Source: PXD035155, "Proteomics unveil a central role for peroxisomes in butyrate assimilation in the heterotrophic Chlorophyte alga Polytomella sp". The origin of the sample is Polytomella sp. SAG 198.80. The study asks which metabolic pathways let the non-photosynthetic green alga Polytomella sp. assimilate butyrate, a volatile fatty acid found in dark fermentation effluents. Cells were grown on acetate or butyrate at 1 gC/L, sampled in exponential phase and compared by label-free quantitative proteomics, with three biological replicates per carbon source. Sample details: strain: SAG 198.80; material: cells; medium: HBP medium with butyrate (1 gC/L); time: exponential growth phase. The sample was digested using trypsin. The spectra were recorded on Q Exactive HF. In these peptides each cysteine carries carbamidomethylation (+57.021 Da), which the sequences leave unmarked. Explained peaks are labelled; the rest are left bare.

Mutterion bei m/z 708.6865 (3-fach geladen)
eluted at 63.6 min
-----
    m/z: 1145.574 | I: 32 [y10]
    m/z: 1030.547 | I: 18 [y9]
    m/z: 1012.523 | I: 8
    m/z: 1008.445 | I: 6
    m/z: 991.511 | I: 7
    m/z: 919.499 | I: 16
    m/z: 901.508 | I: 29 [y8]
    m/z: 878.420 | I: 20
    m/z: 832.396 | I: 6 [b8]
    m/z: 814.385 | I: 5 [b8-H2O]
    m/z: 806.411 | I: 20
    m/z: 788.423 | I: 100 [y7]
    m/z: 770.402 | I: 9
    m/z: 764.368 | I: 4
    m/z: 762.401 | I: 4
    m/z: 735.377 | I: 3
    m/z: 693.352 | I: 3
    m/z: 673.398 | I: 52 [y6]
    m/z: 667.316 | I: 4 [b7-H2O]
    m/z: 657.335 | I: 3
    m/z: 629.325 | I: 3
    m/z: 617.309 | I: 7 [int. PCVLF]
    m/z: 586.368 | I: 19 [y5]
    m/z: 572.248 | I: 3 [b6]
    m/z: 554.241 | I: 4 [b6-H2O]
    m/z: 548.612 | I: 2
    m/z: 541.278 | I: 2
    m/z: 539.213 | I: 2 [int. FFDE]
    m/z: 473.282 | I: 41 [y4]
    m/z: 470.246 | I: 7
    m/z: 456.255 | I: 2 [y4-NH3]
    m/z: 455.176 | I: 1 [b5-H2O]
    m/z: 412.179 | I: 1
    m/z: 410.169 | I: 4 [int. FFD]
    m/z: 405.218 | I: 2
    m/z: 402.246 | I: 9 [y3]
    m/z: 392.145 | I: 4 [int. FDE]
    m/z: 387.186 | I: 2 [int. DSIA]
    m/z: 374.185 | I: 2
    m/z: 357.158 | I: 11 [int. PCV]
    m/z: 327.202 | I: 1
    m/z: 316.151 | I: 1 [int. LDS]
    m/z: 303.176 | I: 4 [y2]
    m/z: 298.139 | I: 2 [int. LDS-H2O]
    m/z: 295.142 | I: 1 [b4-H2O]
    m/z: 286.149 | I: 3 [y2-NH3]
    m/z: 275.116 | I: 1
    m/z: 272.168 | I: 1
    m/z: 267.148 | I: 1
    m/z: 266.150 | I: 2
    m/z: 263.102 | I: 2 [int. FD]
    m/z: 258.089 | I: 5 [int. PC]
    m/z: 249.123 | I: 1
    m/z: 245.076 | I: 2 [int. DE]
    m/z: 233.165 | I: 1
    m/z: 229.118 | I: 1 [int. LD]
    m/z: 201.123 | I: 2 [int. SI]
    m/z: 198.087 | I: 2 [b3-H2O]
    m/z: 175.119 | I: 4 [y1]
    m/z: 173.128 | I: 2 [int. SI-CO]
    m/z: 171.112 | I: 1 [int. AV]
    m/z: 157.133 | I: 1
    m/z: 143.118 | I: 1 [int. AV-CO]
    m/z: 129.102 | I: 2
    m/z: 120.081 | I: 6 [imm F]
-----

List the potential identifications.
1) GSAPCVLFFDELDSIAVQR - confident

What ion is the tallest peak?
Ion y7 is the peak at m/z 788.423: the last 7 residues (DSIAVQR), charge 1+.

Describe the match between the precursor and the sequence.
The calculated m/z is 708.6859, so the error is +0.9 ppm.